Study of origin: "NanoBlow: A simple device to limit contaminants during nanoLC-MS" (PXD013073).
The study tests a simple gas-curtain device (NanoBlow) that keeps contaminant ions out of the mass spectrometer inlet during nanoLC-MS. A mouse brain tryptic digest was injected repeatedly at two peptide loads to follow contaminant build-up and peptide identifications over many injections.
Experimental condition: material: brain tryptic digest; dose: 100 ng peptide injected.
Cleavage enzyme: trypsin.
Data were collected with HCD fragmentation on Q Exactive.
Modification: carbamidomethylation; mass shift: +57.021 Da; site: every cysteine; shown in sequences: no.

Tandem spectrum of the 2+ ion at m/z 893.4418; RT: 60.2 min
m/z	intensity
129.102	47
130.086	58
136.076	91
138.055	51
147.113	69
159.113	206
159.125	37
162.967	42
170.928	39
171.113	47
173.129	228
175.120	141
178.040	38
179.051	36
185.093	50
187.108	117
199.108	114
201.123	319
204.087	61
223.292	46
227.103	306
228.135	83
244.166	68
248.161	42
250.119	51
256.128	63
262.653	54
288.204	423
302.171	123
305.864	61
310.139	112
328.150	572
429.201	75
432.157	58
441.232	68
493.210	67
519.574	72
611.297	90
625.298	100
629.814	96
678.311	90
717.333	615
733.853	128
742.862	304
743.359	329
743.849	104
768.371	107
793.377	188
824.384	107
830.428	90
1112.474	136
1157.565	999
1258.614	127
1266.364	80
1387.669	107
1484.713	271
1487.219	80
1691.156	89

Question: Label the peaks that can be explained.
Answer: {"y1 +R": 175.120, "y2 +I": 288.204, "y6": 717.333, "y7 +I": 830.428, "y10 +PTE": 1157.565, "y11 +T": 1258.614, "y11++": 629.814, "y12 +E": 1387.669, "y13 +P": 1484.713, "y13++": 742.862, "y14++ +T": 793.377, "b2 +SI": 201.123, "b3 +T": 302.171, "y13-H2O++": 733.853, "b6-H2O": 611.297, "a2": 173.129, "int(TP-CO)": 171.113, "int(TP)": 199.108, "int(PE)": 227.103, "int(TPE-H2O)": 310.139, "int(TPE)": 328.150, "int(TPET)": 429.201, "y13++ isotope": 743.359}

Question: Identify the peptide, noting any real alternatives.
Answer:
1. SITPETPTEIPCGDIR (very high)

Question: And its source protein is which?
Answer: Sodium-dependent serotonin transporter (Slc6a4, Q60857), residues 611 to 626.

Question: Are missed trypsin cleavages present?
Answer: None.